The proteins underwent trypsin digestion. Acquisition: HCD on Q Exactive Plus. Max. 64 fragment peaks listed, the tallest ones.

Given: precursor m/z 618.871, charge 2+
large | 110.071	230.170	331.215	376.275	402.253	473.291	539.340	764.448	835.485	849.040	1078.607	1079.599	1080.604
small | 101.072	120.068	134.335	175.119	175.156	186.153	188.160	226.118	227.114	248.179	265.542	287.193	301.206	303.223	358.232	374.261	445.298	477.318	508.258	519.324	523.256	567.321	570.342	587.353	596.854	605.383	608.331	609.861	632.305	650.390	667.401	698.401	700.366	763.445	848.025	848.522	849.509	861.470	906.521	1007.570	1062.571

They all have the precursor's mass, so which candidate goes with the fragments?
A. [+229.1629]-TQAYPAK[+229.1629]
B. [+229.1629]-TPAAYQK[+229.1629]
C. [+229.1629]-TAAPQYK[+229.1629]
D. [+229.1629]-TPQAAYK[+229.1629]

(C)

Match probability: 0.99
Peak assignments:
m/z 101.072: Imm-Q
m/z 226.118: int PQ
m/z 230.170: tag ion
m/z 303.223: a(1)
m/z 331.215: b(1)
m/z 374.261: a(2)
m/z 376.275: y(1)
m/z 402.253: b(2)
m/z 445.298: a(3)
m/z 473.291: b(3)
m/z 539.340: y(2)
m/z 570.342: b(4)
m/z 609.861: prec-H2O^2+
m/z 667.401: y(3)
m/z 698.401: b(5)
m/z 764.448: y(4)
m/z 835.485: y(5)
m/z 861.470: b(6)
m/z 906.521: y(6)